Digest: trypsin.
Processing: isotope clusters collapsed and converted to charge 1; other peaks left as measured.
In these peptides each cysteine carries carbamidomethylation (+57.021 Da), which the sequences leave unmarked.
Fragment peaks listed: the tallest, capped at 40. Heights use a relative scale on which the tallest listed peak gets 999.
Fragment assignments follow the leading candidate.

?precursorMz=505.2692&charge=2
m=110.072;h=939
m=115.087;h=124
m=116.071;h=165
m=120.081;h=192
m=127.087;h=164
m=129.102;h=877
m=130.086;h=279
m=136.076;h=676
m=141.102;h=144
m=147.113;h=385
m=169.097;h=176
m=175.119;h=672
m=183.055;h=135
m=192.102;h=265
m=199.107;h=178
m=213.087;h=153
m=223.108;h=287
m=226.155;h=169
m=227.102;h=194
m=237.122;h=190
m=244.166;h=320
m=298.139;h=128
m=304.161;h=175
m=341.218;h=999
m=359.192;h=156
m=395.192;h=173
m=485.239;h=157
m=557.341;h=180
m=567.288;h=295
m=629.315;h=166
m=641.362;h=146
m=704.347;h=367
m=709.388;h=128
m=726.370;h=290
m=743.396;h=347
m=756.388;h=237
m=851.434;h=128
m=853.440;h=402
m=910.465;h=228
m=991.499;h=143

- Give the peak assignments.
  147.113 (y1+ +K) | 244.166 (y2+ +P) | 341.218 (y3+ +P) | 641.362 (y6+ +SNV) | 756.388 (y7+ +D) | 853.440 (y8+ +P) | 910.465 (y9+ +G) | 130.086 (y1-NH3+) | 129.102 (a2+) | 226.155 (a3+)

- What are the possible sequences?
  VGPDSNVPPK (confidence 99%)